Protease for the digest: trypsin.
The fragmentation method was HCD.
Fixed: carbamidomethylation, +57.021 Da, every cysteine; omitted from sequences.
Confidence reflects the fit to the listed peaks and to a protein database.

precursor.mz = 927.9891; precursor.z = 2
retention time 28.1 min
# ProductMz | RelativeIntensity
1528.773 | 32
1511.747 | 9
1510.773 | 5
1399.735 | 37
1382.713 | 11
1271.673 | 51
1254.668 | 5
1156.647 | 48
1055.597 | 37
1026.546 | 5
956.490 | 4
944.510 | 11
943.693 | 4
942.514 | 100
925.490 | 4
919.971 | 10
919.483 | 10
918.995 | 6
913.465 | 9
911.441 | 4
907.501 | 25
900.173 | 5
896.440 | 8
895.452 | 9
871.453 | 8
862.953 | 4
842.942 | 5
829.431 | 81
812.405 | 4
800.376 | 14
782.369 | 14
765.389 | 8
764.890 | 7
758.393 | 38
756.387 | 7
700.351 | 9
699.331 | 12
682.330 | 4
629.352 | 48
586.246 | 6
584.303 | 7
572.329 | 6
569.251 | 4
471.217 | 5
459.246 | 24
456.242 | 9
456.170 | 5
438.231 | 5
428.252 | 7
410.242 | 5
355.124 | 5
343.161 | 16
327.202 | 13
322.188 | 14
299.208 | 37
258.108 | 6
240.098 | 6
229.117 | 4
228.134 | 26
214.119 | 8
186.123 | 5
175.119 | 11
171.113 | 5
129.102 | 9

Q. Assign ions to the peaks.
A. 175.119 = y1+, 322.188 = y2+, 459.246 = y3+, 572.329 = y4+, 629.352 = y5+, 758.393 = y6+, 829.431 = y7+, 942.514 = y8+, 1055.597 = y9+, 1156.647 = y10+, 1271.673 = y11+, 1399.735 = y12+, 1528.773 = y13+, 764.890 = y13++, 842.942 = y15++, 871.453 = y16++, 171.113 = b2+, 228.134 = b3+, 327.202 = b4+, 456.242 = b5+, 584.303 = b6+, 699.331 = b7+, 800.376 = b8+, 913.465 = b9+, 1026.546 = b10+, 812.405 = y7-NH3+, 925.490 = y8-NH3+, 1382.713 = y12-NH3+, 1510.773 = y13-H2O+, 1511.747 = y13-NH3+, 438.231 = b5-H2O+, 782.369 = b8-H2O+, 895.452 = b9-H2O+, 896.440 = b9-NH3+, 299.208 = a4+, 428.252 = a5+, 919.483 = precursor-NH3++, 214.119 = int(GGV), 229.117 = int(VQ[Deamidated]), 258.108 = int(Q[Deamidated]Q), 343.161 = int(GGVQ[Deamidated]), 765.389 = y13++ isotope

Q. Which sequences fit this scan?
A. IGGVQ[Deamidated]QDTILAEGLHFR - very strong

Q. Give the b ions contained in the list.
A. b2, b3, b4, b5, b6, b7, b8, b9 and b10.

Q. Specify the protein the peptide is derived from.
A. Prohibitin-2 (PHB2, Q99623), residues 55 to 71.